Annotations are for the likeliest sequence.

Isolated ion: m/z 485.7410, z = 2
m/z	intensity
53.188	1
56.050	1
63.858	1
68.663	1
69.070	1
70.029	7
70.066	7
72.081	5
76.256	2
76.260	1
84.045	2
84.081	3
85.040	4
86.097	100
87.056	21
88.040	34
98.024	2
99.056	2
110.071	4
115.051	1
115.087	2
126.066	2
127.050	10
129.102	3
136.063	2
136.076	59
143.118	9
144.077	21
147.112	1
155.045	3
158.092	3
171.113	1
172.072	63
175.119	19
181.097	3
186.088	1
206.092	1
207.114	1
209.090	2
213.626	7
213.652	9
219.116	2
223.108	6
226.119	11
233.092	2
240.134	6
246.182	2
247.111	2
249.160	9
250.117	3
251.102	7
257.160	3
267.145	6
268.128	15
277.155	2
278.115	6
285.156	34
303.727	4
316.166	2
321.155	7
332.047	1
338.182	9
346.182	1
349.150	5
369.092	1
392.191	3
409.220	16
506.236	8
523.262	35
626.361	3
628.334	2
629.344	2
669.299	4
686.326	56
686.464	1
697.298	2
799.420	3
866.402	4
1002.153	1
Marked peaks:
mz,ion
175.119,y1 +R
338.182,y2 +Y
409.220,y3 +A
523.262,y4 +N
686.326,y5 +Y
172.072,b2 +NG
285.156,b3 +L
158.092,y1-NH3
321.155,y2-NH3
392.191,y3-NH3
506.236,y4-NH3
669.299,y5-NH3
155.045,b2-NH3
267.145,b3-H2O
268.128,b3-NH3
87.056,a1
144.077,a2
257.160,a3
143.118,int. GL-CO
171.113,int. GL
186.088,int. NA
249.160,int. LY-CO
250.117,int. YN-CO
277.155,int. LY
278.115,int. YN
349.150,int. YNA
86.097,imm. L/I
136.076,imm. Y
Interpretation: NGLYNAYR
Conf.: secure, 99%
PTMs: none
Molecular formula: C43H63N13O13
Monoisotopic mass: 969.4668 Da
Precursor error: +0.6 ppm
Explained intensity: 73%
Order not fixed by the main ion series: N1-G2

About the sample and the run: The biological source of the sample is Fructobacillus tropaeoli. Conditions of this sample: strain: CRL 2034; material: cell-free extract; medium: MRSf; time: 24 h growth; extract: size-exclusion chromatography selenium peak fraction, trypsin digest. Proteins were proteolysed with trypsin. For these measurements the instrument was Q Exactive HF and fragmentation was done by HCD.